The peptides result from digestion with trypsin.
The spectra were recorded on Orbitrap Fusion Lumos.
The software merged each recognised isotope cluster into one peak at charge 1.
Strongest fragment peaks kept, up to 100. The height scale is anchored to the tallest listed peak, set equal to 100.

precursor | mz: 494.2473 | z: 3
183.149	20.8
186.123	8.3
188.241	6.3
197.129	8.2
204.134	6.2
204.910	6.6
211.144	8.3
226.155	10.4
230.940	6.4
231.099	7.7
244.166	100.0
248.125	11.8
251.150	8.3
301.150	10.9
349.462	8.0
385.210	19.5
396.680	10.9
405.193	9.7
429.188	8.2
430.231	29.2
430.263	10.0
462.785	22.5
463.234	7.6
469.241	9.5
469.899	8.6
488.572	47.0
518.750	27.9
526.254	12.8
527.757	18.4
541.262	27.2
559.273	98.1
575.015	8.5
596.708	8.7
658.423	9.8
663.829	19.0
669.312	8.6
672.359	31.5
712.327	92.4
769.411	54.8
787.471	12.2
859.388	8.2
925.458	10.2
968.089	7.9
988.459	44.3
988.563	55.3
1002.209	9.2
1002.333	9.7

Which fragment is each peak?
y2 +PK (244.17) | y4 +GE (430.23) | y5 +E (559.27) | y6 +L (672.36) | y7 +P (769.41) | y7++ (385.21) | y12++ (663.83) | b5 (469.24) | b7 +DQ (712.33) | b8++ +P (405.19) | b10++ +LE (526.25) | y2-H2O (226.16) | y5-H2O (541.26) | b8-NH3++ (396.68) | parent-NH3+++ (488.57) | int PL-CO (183.15) | int PL (211.14)

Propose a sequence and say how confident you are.
#1 GPGEKDQPLEGEPK	0.99

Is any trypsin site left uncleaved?
After K5; 1 in total.

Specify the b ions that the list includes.
b5, b7, b8 and b10.

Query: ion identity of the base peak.
Ion y2 is the peak at m/z 244.166: the last 2 residues (PK), charge 1+.